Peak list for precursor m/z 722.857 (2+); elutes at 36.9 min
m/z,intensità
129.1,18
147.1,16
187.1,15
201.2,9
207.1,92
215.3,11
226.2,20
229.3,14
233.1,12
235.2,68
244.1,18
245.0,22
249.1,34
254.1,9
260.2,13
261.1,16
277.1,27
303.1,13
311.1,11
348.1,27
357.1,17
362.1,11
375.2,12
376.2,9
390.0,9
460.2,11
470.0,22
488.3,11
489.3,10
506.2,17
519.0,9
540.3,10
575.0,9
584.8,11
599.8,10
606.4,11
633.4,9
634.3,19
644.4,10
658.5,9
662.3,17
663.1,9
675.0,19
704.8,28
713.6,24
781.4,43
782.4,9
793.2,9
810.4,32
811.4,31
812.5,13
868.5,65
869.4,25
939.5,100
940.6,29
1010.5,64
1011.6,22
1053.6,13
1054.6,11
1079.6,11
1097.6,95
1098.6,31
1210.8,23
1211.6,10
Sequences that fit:
1) SFLSAASFQETTR | confident, 99%
Chemical formula: C63H97N17O22 | Monoisotopic mass: 1443.6994 Da | Bond coverage: 7 of 12 | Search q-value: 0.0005 | Organism: Ruminiclostridium cellulolyticum | Cleavage: one end was not made by the enzyme | Order not shown by the fragments: S1-F2, Q9-R13
Matched peaks:
m/z 207.1: a2
m/z 235.2: b2
m/z 348.1: b3
m/z 488.3: b5-18 or y4-18
m/z 506.2: y4 or b5
m/z 634.3: y5
m/z 781.4: y6
m/z 782.4: y6 13C
m/z 868.5: y7
m/z 869.4: y7 13C
m/z 939.5: y8
m/z 940.6: y8 13C
m/z 1010.5: y9
m/z 1011.6: y9 13C
m/z 1079.6: y10-18
m/z 1097.6: y10
m/z 1098.6: y10 13C
m/z 1210.8: y11
m/z 1211.6: y11 13C

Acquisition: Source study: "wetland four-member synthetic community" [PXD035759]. The sample: organism: Ruminiclostridium cellulolyticum + Desulfovibrio vulgaris + Methanospirillum hungatei + Methanosaeta concilii; strain: H10 + Hildenborough + JF-1 + GP6; material: cells (quad-culture cell pellet); medium: modified VM medium with 10 g/L cellulose. Enzyme used for proteolysis: trypsin. Acquisition details: instrument LTQ Orbitrap Elite, fragmentation HCD. Expect fragment mass errors of up to 0.5 m/z.